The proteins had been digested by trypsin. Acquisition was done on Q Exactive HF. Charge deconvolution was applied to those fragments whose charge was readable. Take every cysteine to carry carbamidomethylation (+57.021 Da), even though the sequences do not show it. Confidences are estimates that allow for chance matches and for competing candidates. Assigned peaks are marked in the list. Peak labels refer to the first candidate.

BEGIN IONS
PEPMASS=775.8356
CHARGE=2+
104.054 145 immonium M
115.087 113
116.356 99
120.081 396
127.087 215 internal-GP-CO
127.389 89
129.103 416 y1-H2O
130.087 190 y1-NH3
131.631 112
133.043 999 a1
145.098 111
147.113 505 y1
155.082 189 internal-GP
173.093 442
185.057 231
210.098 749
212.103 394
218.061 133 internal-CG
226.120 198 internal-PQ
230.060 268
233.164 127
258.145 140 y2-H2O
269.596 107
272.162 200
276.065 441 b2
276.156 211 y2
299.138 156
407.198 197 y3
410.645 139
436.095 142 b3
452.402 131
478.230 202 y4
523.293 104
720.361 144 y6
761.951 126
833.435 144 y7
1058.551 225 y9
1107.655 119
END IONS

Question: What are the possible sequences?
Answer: CDCGPQLELAMEK (prob. 0.99)